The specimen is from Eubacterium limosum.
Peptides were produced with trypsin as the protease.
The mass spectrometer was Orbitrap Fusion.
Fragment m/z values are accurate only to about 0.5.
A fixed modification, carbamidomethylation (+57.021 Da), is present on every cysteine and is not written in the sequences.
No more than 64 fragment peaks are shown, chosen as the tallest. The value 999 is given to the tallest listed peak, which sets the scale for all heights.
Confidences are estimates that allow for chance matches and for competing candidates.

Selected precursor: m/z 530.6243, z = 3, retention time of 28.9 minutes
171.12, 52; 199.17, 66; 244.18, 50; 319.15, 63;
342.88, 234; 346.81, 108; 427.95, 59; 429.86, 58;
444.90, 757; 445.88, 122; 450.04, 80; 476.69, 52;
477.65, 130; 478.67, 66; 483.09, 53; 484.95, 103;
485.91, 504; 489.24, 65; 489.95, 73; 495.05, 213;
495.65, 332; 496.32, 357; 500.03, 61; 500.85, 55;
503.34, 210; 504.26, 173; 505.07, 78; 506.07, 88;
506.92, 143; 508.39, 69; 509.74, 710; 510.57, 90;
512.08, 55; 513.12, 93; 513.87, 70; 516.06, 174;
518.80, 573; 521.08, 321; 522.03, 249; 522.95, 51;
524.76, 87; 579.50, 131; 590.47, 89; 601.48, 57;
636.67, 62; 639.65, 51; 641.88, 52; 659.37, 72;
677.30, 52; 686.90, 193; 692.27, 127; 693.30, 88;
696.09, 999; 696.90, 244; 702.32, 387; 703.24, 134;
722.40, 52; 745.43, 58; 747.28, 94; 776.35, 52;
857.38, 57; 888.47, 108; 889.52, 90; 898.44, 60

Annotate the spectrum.
a2 (244.18), y3 (319.15), y6++ (346.81), y8++ (444.90), y9++ (495.65), b9++ (506.07), precursor-H2O+++ (524.76), y5 or b10++ (579.50), b12++ (686.90), y6 (692.27), b6 (702.32), b6 M+1 (703.24), b13++ (722.40), y8 (888.47), b8 (898.44)

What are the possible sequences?
DRDITTPVLM[Oxidation]LTAK
Match confidence: 99%

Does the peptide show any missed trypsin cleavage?
1, C-terminal to R2.

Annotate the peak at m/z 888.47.
The peak at m/z 888.47 is y8: the last 8 residues (PVLMLTAK), charge 1+.